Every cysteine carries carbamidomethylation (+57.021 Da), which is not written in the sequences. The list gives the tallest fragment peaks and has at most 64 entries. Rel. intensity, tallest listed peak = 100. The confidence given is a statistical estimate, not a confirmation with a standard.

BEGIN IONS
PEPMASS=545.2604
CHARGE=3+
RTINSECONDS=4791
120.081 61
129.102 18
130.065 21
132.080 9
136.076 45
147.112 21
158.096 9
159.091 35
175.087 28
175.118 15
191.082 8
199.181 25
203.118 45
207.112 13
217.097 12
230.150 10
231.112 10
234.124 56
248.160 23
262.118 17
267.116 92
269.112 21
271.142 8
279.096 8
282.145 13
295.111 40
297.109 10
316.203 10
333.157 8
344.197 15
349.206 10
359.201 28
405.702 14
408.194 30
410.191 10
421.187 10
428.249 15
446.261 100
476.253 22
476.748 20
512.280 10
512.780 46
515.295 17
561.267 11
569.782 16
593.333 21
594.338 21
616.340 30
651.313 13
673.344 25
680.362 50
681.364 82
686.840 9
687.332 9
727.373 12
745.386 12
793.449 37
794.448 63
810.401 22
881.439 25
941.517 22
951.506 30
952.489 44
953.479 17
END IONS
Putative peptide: NFAYWAAHQPWSR
How sure: 99%
PTMs: none | Matched intensity: 28% | Backbone bonds with an ion: 8 of 12 | Source protein: Bone marrow proteoglycan (PRG2, P13727) | Observed mass: 1632.759 Da | Stretches of unproven order: N1-F2, Q9-S12
Assigned peaks: immonium F = 120.08, a2 = 234.12, immonium Y = 136.08, y8 = 952.49, immonium W = 159.09, y5 = 673.34, y7 = 881.44, y6 = 810.40, y8^2 = 476.75, b2 = 262.12, y9^2 = 569.78, y1 = 175.12, y6^2 = 405.70, y10^2 = 651.31, y9-NH3^2 = 561.27, AYW internal = 421.19, y11^2 = 686.84, b3 = 333.16

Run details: The sample was obtained from Homo sapiens. The study compares the secreted proteome of human bone marrow mesenchymal stromal cells with that of leukocyte- and platelet-rich fibrin, an established growth-factor therapy, in the context of wound healing and regeneration. Conditioned media from three donors per group were analysed by label-free quantitative proteomics, with an additional pooled sample per group. The sample: material: L-PRF conditioned medium; extract: conditioned medium, 3 kDa ultrafiltration. Protein cleavage by trypsin. Instrument: LTQ Orbitrap Elite (fragmentation by HCD).